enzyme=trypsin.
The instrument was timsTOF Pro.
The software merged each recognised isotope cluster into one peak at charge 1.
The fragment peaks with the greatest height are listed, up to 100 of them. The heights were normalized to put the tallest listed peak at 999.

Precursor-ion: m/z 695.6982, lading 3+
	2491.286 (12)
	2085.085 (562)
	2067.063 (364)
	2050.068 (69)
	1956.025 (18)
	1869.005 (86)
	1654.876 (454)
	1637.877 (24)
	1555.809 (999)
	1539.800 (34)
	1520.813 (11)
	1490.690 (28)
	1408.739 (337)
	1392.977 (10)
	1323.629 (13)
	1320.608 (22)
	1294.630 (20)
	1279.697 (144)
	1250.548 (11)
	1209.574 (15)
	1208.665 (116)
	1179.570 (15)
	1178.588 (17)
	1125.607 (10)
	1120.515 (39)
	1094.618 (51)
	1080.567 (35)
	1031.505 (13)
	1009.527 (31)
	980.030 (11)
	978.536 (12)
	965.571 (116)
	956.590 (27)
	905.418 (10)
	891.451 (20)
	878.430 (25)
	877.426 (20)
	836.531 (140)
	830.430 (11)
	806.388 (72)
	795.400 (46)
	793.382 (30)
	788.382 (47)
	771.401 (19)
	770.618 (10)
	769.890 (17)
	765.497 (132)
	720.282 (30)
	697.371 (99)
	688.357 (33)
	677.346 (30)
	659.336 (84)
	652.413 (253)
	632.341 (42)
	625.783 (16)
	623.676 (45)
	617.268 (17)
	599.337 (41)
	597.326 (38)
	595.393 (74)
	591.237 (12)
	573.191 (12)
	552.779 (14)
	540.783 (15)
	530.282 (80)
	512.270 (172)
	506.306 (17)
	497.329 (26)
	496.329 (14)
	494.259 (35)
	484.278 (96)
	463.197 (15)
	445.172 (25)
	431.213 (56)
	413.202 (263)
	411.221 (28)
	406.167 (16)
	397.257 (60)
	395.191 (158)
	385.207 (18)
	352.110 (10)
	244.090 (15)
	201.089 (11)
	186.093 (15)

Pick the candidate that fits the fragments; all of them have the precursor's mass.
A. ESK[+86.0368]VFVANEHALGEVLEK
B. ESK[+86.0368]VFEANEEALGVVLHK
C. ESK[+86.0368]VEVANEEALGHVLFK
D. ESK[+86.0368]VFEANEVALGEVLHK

Which one? B, ESK[+86.0368]VFEANEEALGVVLHK. Matching b and y ions: 9 for A, 25 for B, 8 for C and 19 for D.

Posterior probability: 0.85
Assignments: 1555.809: y14 | 2085.085: precursor | 1654.876: y15 | 1408.739: y13 | 413.202: b3-H2O | 652.413: y6 | 512.270: b4-H2O | 395.191: b6-NH3(2+) | 1279.697: y12 | 836.531: y8 | 765.497: y7 | 965.571: y9 | 1208.665: y11 | 1869.005: y16 | 659.336: b5-H2O | 530.282: b4 | 595.393: y5 | 806.388: b6 | 397.257: y3 | 431.213: b3 | 1094.618: y10 | 788.382: b6-H2O | 795.400: b14(2+) | 623.676: y16(3+) | 1120.515: b9 | 677.346: b5 | 1490.690: b13 | 1637.877: y15-NH3 | 1320.608: b11 | 877.426: b7 | 1956.025: y17 | 769.890: y14-NH3(2+) | 496.329: y4 | 978.536: y17(2+)